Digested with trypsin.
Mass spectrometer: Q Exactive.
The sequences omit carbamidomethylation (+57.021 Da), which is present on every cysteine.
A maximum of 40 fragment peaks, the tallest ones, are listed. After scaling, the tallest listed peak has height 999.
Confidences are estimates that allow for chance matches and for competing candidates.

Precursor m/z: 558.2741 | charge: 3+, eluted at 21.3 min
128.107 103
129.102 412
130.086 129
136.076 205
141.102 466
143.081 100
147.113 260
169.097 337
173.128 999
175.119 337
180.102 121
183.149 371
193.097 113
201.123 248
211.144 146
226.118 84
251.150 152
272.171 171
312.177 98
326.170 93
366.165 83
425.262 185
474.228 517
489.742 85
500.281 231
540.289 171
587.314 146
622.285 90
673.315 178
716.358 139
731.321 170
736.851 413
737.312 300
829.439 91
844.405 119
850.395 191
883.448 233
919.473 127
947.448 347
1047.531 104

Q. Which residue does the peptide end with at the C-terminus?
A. Arginine (R)

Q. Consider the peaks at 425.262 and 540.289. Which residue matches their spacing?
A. The gap is 115.027, which matches aspartate (D), residue mass 115.027.

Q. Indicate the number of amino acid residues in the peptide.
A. It contains 15 residues.

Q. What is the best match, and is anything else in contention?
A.
1. TVSGSGHQEHIDIHR (99%)

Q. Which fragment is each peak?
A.
173.128: a2
736.851: y13²⁺
175.119: y1
201.123: b2
425.262: y3
540.289: y4
919.473: y7
1047.531: y8
312.177: y2
Likely interfering peptide: AAQAHHDIIESPGAAGK [z=3] - b2 143.081, y1 147.113, y6 500.281, y7 587.314, y8 716.358, b7 731.321, y9 829.439, b8 844.405